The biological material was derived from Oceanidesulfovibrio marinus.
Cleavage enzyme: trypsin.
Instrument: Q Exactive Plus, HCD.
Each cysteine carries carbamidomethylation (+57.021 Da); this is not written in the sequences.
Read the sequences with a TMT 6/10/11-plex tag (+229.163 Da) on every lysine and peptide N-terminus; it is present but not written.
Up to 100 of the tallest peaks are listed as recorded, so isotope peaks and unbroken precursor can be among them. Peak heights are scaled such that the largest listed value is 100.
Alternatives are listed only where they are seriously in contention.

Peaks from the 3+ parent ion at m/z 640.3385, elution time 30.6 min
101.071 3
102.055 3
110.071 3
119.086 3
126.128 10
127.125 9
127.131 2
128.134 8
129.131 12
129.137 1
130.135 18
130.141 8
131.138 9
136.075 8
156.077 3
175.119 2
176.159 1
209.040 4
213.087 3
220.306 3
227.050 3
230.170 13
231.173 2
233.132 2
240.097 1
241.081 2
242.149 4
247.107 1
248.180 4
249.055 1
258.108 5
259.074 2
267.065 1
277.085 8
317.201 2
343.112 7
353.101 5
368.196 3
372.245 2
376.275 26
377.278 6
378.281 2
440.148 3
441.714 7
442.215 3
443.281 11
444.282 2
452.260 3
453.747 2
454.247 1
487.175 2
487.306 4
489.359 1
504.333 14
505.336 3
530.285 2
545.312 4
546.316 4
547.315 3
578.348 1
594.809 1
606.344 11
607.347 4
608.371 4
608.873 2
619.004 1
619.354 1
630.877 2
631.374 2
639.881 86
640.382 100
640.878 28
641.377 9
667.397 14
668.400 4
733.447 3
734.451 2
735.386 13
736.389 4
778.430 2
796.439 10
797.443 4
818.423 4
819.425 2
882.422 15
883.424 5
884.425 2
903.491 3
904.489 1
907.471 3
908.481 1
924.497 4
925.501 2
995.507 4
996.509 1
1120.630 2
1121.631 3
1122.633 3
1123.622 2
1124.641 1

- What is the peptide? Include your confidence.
  AAAYEM[Oxidation]IQEYQK
Posterior probability: 99%

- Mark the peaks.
  101.07 -> imm(Q) | 102.06 -> imm(E) | 126.13 -> reporter | 127.13 -> reporter | 127.13 -> reporter | 128.13 -> reporter | 129.13 -> reporter | 129.14 -> reporter | 130.14 -> reporter | 130.14 -> reporter | 131.14 -> reporter | 136.08 -> imm(Y) | 230.17 -> cleaved tag | 231.17 -> cleaved tag iso1 | 240.10 -> internal QE-H2O | 242.15 -> internal IQ | 258.11 -> internal QE | 259.07 -> internal EM[Oxidation]-H2O | 277.09 -> internal EM[Oxidation] | 372.25 -> b2 | 376.28 -> y1 | 377.28 -> y1 iso1 | 378.28 -> y1 iso2 | 440.15 -> internal YEM[Oxidation] | 443.28 -> b3 | 444.28 -> b3 iso1 | 453.75 -> y5-H2O 2+ | 454.25 -> y5-H2O 2+ iso1 | 487.31 -> y2-NH3 | 504.33 -> y2 | 505.34 -> y2 iso1 | 578.35 -> a4 | 606.34 -> b4 | 607.35 -> b4 iso1 | 619.00 -> prec-CH4SO 3+ | 667.40 -> y3 | 668.40 -> y3 iso1 | 735.39 -> b5 | 736.39 -> b5 iso1 | 778.43 -> y4-H2O | 796.44 -> y4 | 797.44 -> y4 iso1 | 818.42 -> b6-CH4SO | 819.43 -> b6-CH4SO iso1 | 882.42 -> b6 | 883.42 -> b6 iso1 | 884.43 -> b6 iso2 | 907.47 -> y5-NH3 | 908.48 -> y5-NH3 iso1 | 924.50 -> y5 | 925.50 -> y5 iso1 | 995.51 -> b7 | 996.51 -> b7 iso1

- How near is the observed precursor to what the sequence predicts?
  Computed m/z 640.3377, giving +1.3 ppm error.